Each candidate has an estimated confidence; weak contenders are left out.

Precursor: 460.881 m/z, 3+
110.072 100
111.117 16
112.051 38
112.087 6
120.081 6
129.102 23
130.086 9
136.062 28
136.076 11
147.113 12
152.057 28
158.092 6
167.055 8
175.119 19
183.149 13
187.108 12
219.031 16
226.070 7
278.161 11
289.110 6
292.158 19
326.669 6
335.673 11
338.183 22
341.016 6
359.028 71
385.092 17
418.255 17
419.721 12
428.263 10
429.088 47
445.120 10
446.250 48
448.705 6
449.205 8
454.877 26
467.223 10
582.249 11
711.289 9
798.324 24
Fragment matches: 110.072 [immonium H] | 446.250 [b4+] | 454.877 [parent-H2O+++] | 798.324 [y6+] | 338.183 [y2+] | 292.158 [b5++] | 175.119 [y1+] | 418.255 [a4+] | 582.249 [y4+] | 136.076 [immonium Y] | 335.673 [b6++] | 467.223 [y3+] | 711.289 [y5+] | 158.092 [y1-NH3+] | 120.081 [immonium F] | 326.669 [b6-H2O++] | 112.087 [immonium R-NH3] | 448.705 [b8-H2O++]
Sequence: RAAFHSEDEYR [almost certain]
Elemental formula: C59H85N19O20; Share of listed intensity explained: 47%; Backbone bonds with an ion: 7 of 10; Observed mass: 1379.621 Da; Residues the ladder does not order: R1-F4

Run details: The sample was sourced from Caulobacter vibrioides NA1000. The study examines three hipBA toxin-antitoxin modules in Caulobacter crescentus and their role in antibiotic persistence and phosphorylation of aminoacyl-tRNA synthetases. These runs are an initial phosphoproteome of unstressed wild-type NA1000 in exponential growth, analysed as strong cation exchange fractions enriched for phosphopeptides. The sample: strain: NA1000; material: cells; genotype: wild type; time: exponential phase; medium: PYE; extract: SCX fraction, IMAC phosphopeptide enrichment. The peptides come from proteins digested with trypsin. Precursors were fragmented using HCD; instrument: Q Exactive.